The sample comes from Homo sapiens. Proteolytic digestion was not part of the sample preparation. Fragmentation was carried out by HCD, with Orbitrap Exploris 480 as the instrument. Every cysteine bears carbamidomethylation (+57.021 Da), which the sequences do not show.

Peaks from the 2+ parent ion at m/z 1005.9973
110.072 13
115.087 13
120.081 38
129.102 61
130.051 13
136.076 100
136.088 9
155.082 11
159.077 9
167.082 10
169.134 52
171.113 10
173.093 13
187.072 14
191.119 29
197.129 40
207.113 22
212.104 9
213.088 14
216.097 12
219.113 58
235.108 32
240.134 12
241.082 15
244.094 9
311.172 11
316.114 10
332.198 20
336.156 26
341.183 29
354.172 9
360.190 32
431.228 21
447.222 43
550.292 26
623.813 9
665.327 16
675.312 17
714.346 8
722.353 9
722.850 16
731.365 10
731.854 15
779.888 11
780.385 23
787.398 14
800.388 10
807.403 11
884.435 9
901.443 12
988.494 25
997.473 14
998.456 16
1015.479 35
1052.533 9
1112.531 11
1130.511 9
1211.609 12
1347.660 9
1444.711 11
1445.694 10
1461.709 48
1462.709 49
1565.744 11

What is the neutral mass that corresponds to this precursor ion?
2009.980 Da, i.e. (m/z − 1.00728) × 2.

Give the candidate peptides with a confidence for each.
1. FALDPDKPTNFTNPVYAT (0.99)

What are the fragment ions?
mz,ion
354.172,y3 +YAT
550.292,y5 +PV
219.113,b2 +FA
332.198,b3 +L
447.222,b4 +D
787.398,b7 +PDK
884.435,b8 +P
623.813,b11^2+ +TNF
1347.660,b12 +T
1461.709,b13 +N
731.365,b13^2+
779.888,b14^2+ +P
173.093,y2-H2O
336.156,y3-H2O
665.327,b12-H2O^2+
722.353,b13-H2O^2+
722.850,b13-NH3^2+
191.119,a2
997.473,prec-NH3^2+
169.134,int PV-CO
197.129,int PV
207.113,int YA-CO
212.104,int NP
213.088,int DP
216.097,int TN
235.108,int YA
311.172,int NPV
341.183,int PDK
360.190,int PVY
431.228,int PVYA
675.312,int PTNFTN
120.081,immonium F
136.076,immonium Y
1462.709,b13 isotope

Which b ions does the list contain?
b2, b3, b4, b7, b8, b11, b12, b13 and b14.